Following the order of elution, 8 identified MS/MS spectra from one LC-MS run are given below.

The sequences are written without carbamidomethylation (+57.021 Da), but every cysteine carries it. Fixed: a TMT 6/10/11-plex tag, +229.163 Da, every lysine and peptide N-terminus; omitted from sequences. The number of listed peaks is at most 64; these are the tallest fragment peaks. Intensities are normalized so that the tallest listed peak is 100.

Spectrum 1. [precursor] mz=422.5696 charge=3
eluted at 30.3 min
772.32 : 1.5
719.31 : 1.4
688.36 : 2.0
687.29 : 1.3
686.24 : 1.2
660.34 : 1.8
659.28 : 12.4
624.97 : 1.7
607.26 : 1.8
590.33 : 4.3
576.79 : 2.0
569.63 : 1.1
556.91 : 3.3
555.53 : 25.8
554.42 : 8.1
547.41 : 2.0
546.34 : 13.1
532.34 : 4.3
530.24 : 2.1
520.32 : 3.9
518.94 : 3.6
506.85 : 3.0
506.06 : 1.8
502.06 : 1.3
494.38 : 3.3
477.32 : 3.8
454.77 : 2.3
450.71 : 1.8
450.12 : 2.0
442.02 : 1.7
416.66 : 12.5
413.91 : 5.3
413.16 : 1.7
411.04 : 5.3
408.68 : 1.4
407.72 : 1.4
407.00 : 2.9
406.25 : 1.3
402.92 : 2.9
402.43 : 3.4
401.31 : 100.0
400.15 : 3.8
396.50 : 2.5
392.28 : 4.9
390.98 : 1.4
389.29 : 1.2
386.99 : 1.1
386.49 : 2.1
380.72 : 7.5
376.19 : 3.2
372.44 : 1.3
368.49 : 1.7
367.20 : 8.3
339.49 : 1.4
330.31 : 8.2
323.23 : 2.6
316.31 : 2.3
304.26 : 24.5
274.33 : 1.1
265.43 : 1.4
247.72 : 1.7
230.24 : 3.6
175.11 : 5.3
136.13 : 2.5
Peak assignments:
136.13: Y immonium
175.11: y1
304.26: y4++
330.31: b3++
367.20: b1
416.66: p-H2O+++
494.38: y3
530.24: b2
546.34: b6++
659.28: b3
660.34: b3 isotope
Likeliest peptide: HYELYRR
Confidence: 99%
Other candidates: n/a
Mods: only the fixed ones
Bonds covered: 5 of 6

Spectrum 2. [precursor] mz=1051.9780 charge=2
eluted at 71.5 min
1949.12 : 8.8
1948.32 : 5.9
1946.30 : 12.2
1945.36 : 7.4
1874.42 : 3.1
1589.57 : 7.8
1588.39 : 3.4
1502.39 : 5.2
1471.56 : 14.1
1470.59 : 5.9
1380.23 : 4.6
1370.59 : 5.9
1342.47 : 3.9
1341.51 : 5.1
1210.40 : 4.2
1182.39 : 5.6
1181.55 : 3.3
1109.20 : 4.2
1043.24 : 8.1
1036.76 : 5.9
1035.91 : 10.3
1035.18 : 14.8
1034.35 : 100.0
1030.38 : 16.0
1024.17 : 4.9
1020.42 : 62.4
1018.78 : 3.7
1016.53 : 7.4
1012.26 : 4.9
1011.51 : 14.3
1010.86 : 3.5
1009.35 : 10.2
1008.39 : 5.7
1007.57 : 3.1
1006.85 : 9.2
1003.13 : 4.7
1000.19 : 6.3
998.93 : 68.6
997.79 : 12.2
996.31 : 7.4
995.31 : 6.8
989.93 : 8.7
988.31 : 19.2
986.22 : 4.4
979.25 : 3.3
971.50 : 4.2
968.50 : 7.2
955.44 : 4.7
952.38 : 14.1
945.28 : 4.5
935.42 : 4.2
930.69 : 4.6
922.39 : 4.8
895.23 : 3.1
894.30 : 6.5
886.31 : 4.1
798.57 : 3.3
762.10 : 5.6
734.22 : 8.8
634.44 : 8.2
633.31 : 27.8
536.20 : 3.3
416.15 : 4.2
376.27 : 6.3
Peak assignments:
376.27: y1
416.15: b2
536.20: y2
633.31: y3
634.44: y3 isotope
734.22: y4
922.39: b6
995.31: y6
1043.24: p-H2O++
1470.59: b10
Likeliest peptide: GEVSCCWTCTPCK
Confidence: 90%
Other candidates: n/a
Mods: only the fixed ones
Bonds covered: 7 of 12

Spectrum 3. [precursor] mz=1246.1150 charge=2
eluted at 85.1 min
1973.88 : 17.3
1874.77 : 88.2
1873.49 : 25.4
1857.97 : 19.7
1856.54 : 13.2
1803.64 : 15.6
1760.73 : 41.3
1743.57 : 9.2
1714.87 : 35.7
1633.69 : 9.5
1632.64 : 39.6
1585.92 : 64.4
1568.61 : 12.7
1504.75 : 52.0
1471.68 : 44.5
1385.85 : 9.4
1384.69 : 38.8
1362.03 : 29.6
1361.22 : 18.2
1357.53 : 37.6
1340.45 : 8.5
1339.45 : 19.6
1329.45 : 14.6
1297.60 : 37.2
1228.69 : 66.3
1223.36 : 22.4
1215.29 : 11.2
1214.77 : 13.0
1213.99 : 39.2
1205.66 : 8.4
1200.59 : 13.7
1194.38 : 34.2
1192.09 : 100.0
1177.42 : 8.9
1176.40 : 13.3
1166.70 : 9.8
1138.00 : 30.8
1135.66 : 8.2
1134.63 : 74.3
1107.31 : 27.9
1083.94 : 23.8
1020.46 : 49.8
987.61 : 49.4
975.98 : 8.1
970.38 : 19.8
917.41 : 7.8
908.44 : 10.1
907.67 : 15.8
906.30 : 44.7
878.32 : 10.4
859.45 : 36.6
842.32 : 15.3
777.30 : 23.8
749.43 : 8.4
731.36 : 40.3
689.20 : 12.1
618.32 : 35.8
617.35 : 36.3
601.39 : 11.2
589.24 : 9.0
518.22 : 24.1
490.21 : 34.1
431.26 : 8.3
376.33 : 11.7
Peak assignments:
376.33: y1
431.26: b2
490.21: y2 or a3
518.22: b3
589.24: a4
601.39: y3-NH3
617.35: b4
731.36: y4
749.43: a5
777.30: b5
842.32: y5-NH3
859.45: y5
878.32: a6
906.30: b6
970.38: y6-NH3
987.61: y6
1020.46: b7
1107.31: b8
1134.63: y7
1135.66: y7 isotope
1176.40: b9-H2O
1194.38: b9
1297.60: y8
1329.45: a10
1339.45: b10-H2O
1340.45: b10-H2O isotope
1357.53: b10
1384.69: y9
1385.85: y9 isotope
1471.68: y10
1504.75: b11
1585.92: y11
1632.64: b12
1633.69: b12 isotope
1714.87: y12
1743.57: b13-NH3
1760.73: b13
1874.77: y13
1973.88: y14
Likeliest peptide: NSSVCENSSYFQQLQNK
Confidence: 99%
Other candidates: n/a
Mods: only the fixed ones
Bonds covered: 13 of 16

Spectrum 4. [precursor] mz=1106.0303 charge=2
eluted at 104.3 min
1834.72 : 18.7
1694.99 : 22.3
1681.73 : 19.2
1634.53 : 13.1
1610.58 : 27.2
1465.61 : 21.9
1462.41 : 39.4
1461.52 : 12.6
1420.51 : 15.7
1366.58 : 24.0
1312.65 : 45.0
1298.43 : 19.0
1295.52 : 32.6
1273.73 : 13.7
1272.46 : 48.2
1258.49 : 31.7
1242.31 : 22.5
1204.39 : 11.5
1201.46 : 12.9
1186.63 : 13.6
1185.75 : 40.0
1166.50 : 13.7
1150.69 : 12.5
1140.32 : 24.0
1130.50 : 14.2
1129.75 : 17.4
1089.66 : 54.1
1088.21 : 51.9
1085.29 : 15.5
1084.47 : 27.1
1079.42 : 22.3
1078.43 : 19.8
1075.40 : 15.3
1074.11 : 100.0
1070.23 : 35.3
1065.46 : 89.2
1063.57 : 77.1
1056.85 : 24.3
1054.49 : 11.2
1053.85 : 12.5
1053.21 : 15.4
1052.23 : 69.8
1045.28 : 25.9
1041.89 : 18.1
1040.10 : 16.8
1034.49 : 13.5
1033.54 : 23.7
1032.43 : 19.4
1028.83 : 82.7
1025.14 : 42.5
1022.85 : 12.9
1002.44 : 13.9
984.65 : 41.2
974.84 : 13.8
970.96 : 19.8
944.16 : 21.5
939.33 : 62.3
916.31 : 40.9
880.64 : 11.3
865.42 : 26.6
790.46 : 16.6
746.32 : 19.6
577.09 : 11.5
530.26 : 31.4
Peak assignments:
530.26: y5
746.32: y7
865.42: y16-H2O++
916.31: y9
939.33: b6
1045.28: y10
1166.50: b8
1272.46: y12
1295.52: b9
1465.61: b11
1634.53: y15
1681.73: b13
1834.72: y17
Likeliest peptide: FSLCSDNLEGISEGPSNR
Confidence: 90%
Other candidates: n/a
Mods: only the fixed ones
Bonds covered: 7 of 17

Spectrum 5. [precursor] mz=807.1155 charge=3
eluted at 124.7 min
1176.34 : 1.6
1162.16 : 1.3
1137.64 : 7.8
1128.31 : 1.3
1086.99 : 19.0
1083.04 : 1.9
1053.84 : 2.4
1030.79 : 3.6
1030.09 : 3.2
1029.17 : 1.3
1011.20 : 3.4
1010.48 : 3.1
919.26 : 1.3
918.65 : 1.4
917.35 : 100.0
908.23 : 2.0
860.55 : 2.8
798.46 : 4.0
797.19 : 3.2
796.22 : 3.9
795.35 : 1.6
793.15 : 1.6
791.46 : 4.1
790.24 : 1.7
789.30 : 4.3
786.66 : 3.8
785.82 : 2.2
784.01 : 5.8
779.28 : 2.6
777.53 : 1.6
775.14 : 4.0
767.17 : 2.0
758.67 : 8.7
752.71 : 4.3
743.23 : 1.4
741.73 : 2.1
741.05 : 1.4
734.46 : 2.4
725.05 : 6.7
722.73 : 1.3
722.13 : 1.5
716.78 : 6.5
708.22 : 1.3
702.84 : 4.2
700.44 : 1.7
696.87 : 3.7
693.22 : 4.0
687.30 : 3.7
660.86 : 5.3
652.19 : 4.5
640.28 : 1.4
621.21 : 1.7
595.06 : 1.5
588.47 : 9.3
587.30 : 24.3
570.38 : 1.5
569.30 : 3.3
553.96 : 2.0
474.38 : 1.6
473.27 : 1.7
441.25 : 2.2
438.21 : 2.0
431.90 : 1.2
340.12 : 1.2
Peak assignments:
569.30: y5-H2O
570.38: y5-H2O isotope
587.30: y5
588.47: y5 isotope
660.86: b10++
758.67: b18+++
796.22: b12++
860.55: b13++
917.35: b14++
1030.09: b16++
1086.99: b17++
Likeliest peptide: EGIIHTLIVDNREIPELTQ
Confidence: 99%
Other candidates: n/a
Mods: only the fixed ones
Bonds covered: 7 of 18

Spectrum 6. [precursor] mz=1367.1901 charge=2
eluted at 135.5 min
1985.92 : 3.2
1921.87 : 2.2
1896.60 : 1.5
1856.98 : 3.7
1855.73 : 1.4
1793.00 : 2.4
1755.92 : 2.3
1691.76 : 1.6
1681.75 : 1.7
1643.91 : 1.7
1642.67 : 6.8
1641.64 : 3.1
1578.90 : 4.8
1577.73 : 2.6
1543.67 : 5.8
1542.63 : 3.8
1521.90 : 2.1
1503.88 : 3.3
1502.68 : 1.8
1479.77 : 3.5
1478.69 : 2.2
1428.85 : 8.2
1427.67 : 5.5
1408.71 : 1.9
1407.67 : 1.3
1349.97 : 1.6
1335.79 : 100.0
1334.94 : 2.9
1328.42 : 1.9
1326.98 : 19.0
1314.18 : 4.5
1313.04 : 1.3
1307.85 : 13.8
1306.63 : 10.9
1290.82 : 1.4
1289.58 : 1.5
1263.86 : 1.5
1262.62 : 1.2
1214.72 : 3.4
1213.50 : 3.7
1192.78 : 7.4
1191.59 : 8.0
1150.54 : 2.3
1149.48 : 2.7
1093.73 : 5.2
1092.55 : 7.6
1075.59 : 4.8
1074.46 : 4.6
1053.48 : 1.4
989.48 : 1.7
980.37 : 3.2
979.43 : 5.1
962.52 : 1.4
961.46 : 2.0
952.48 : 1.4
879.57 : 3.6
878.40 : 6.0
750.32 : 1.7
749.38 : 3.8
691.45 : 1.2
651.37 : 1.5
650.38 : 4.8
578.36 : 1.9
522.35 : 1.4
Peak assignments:
578.36: y3
650.38: b3
651.37: b3 isotope
691.45: y4
749.38: b4
750.32: b4 isotope
878.40: b5
879.57: b5 isotope
952.48: y6
961.46: b6-H2O
979.43: b6
980.37: b6 isotope
1053.48: y7
1074.46: b7-H2O
1075.59: b7-NH3
1092.55: b7
1093.73: b7 isotope
1191.59: b8
1192.78: b8 isotope
1213.50: y8
1289.58: b9-NH3
1306.63: b9
1407.67: b10
1427.67: y10
1503.88: b11-NH3
1542.63: y11
1641.64: y12
Likeliest peptide: EYQVETIVDTLCTNM[+15.9949]LSDK
Confidence: 99%
Other candidates: n/a
Mods: oxidation on M15
Bonds covered: 13 of 18

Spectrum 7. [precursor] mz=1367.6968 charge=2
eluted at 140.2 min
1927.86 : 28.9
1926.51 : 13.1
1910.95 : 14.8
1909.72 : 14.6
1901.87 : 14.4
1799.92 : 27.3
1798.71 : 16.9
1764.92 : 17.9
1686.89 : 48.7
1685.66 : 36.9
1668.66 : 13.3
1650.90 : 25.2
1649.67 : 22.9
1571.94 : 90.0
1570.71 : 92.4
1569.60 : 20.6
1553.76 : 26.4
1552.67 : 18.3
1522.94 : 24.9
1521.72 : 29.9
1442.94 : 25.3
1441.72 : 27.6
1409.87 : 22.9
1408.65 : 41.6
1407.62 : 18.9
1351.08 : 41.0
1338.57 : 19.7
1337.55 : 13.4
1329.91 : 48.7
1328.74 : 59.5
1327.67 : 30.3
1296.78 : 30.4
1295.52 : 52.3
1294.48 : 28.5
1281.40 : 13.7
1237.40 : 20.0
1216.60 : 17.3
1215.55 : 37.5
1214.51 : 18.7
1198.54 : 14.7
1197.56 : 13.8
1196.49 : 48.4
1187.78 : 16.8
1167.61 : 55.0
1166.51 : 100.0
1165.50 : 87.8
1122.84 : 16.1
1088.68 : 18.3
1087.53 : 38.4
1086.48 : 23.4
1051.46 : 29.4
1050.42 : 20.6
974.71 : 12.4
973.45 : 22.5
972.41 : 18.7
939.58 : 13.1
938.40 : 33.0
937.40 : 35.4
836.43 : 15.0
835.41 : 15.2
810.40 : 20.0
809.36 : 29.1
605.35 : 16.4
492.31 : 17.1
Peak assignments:
492.31: y4 or b2
605.35: y5
809.36: b5
835.41: y7
937.40: b6
972.41: y8
1050.42: b7
1086.48: y9
1165.50: b8
1214.51: y10
1294.48: b9
1327.67: y11
1407.62: b10
Likeliest peptide: DFTSEQIDEILQNHTEIVFAR
Confidence: 99%
Other candidates: n/a
Mods: only the fixed ones
Bonds covered: 11 of 20

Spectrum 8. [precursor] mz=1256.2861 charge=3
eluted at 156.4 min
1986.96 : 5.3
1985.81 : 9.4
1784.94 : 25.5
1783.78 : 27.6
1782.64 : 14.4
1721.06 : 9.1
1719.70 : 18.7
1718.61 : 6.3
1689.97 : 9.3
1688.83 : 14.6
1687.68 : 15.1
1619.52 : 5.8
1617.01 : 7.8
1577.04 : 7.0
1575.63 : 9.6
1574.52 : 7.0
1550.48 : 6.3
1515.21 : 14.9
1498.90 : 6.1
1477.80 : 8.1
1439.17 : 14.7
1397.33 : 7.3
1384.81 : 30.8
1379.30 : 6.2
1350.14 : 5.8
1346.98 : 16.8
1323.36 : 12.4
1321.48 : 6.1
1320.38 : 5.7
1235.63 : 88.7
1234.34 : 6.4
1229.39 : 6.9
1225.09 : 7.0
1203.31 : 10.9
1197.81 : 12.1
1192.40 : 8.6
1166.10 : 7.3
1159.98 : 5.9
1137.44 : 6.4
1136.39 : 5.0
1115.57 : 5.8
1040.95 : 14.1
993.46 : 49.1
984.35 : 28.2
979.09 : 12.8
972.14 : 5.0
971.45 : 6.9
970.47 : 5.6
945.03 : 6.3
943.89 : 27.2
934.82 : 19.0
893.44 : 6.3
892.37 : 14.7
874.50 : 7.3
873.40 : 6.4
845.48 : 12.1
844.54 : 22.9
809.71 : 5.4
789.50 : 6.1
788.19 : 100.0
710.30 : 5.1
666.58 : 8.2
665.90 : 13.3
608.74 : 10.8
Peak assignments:
608.74: b8++
665.90: b9++
788.19: b11++
844.54: b12++
892.37: y15++
943.89: b14++
984.35: b15-H2O++ or b15-NH3++
993.46: b15++
1040.95: y18++
1192.40: b19++
1384.81: y11
1397.33: b23-H2O++
1574.52: b11
1687.68: b12
1688.83: b12 isotope
1782.64: y15
Likeliest peptide: LSWAQERDDEDIPTVPSTLGEELM[+15.9949]YNPFLR
Confidence: 90%
Other candidates: n/a
Mods: oxidation on M24
Bonds covered: 7 of 29

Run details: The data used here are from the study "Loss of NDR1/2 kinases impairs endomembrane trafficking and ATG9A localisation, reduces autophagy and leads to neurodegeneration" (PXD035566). Sample species: Mus musculus. Sample details: strain: C57BL/6J background; material: hippocampus; time: postnatal day 20; extract: total proteome (phospho-enrichment flow-through), high-pH reversed-phase fraction; tmt mix: 5 control and 5 Ndr1/2 double knockout hippocampi; fraction: high-pH fraction 4. Protease: trypsin. For these measurements the instrument was Orbitrap Eclipse and fragmentation was done by CID. Fragment tolerance: 0.5 m/z.